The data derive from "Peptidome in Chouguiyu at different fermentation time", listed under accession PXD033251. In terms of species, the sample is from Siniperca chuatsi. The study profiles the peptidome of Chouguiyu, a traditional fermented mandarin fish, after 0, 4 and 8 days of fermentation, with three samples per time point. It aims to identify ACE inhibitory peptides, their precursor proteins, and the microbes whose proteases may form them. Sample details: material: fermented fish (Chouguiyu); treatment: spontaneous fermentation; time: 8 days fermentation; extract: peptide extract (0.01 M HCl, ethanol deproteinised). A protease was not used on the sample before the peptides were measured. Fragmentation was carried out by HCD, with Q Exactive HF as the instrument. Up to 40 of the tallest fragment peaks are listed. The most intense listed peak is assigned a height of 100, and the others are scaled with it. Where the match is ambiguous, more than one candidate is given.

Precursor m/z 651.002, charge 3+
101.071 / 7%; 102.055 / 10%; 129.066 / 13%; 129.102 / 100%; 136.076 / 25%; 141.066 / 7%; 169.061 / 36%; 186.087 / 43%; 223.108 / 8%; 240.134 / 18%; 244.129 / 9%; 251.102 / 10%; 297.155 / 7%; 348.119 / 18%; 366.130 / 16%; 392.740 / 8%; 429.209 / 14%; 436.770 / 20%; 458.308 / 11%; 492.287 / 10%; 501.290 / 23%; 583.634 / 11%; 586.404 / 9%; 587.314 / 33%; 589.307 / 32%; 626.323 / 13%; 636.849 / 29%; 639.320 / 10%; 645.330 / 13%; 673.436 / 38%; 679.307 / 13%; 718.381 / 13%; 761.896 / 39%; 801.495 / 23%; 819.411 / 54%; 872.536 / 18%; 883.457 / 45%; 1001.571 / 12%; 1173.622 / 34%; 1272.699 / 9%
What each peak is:
y4 458.308
y5 +K 586.404
y6 +S 673.436
y7 +Q 801.495
y8 +A 872.536
y8(2+) 436.770
y9 +E 1001.571
y9(2+) 501.290
y11 +GD 1173.622
y11(2+) 587.314
y12 +V 1272.699
y12(2+) 636.849
y13(2+) +Y 718.381
y14(2+) +S 761.896
y15(2+) +D 819.411
y16(2+) +K 883.457
y16(3+) 589.307
b2 +GQ 186.087
b4 +KD 429.209
b6 +SY 679.307
y7-NH3(2+) 392.740
y9-H2O(2+) 492.287
b2-NH3 169.061
b3-NH3 297.155
parent-NH3(3+) 645.330
int SY-CO 223.108
int KD 244.129
int SY 251.102
int DSY-H2O 348.119
int DSY 366.130
Q immonium 101.071
E immonium 102.055
Y immonium 136.076
Likeliest peptide: GQKDSYVGDEAQSKRGIL
Est. probability: 0.99
Elemental formula: C82H135N25O30
Monoisotopic mass: 1949.9807 Da
Matched intensity: 80%
Backbone bonds with an ion: 12 of 17
Precursor neutral mass: 1949.984 Da